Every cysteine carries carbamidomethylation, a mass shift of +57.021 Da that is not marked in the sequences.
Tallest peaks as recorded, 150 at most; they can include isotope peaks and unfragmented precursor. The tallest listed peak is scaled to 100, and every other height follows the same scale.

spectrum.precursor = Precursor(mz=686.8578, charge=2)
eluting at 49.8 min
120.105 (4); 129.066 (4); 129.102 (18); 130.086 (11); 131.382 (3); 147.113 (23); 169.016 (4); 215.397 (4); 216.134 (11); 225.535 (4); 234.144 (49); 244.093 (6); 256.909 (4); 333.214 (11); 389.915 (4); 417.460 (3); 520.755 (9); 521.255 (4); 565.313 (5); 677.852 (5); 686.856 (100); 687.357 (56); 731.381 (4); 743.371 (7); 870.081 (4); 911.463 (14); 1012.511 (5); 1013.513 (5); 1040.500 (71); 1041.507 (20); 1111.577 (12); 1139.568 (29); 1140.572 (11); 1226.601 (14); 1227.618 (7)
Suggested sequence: AGDLERTPAEVSK
Estimated probability: 99%
Next best: -
Elemental formula: C57H97N17O22
Calculated monoisotopic mass: 1371.6994 Da
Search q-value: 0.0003
From protein: Splicing factor 3B subunit 3 (LOC113496785, A0A7E5VUV2)
Observed mass: 1371.701 Da
Order not fixed by the main ion series: A1-G2, L4-T7, P8-A9
Peak annotations: 147.113 -> y1 +K, 234.144 -> y2 +S, 333.214 -> y3 +V, 565.313 -> y10^2+, 129.066 -> b2 +AG, 244.093 -> b3 +D, 743.371 -> b7, 911.463 -> b9 +PA, 1040.500 -> b10 +E, 520.755 -> b10^2+, 1139.568 -> b11 +V, 1226.601 -> b12 +S, 129.102 -> y1-H2O, 130.086 -> y1-NH3, 216.134 -> y2-H2O, 1012.511 -> a10, 1111.577 -> a11, 677.852 -> parent-H2O^2+, 686.856 -> parent^2+, 521.255 -> b10^2+ isotope, 687.357 -> parent^2+ isotope, 1013.513 -> a10 isotope, 1041.507 -> b10 isotope, 1140.572 -> b11 isotope

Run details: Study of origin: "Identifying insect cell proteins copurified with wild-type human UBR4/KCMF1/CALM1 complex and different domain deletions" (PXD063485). Sample organism: Trichoplusia ni. Sample details: strain: High Five cells; material: purified recombinant human UBR4/KCMF1/CALM1 complex with copurified insect proteins; extract: HisTrap affinity and size-exclusion purification. Digestion: trypsin. Setup: Orbitrap Exploris 480, HCD.